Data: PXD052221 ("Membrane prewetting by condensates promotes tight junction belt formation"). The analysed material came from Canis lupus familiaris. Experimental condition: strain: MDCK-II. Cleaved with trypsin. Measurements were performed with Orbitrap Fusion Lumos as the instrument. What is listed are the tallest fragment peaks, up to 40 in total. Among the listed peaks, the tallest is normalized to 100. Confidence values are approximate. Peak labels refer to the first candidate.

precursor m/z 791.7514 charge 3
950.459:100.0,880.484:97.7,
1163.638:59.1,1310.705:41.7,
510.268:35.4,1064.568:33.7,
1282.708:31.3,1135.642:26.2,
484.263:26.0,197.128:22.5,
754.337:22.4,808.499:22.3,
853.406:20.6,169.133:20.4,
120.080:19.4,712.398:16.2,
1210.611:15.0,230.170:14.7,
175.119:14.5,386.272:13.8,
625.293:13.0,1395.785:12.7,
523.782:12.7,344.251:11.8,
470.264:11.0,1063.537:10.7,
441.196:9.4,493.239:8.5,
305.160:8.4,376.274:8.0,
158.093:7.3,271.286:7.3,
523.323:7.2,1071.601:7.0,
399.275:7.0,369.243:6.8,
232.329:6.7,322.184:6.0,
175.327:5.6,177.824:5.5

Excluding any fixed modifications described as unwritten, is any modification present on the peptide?
Yes. Modification(s): a TMT 6/10/11-plex tag on the N-terminus.

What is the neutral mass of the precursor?
2372.232 Da, the result of (m/z minus 1.00728) times 3.

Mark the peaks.
120.080 immonium F; 158.093 y1-17; 169.133 int(PV-28); 175.119 y1; 197.128 int(PV); 230.170 whole tag; 305.160 y2-17; 322.184 y2; 386.272 b1; 441.196 int(PVED); 484.263 b7^2; 493.239 y4-17; 510.268 y4; 523.323 b3-17; 523.782 b8-18^2; 625.293 y5; 712.398 b11^2; 754.337 y6; 853.406 y7; 880.484 b6; 950.459 y8; 1063.537 y9; 1064.568 b8; 1135.642 a9; 1163.638 b9; 1210.611 y10; 1282.708 a10; 1310.705 b10

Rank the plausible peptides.
  [TMT6plex]-RPGPQDSPVFLPVEDTSFR | near certain

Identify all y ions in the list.
y1, y2, y4, y5, y6, y7, y8, y9 and y10.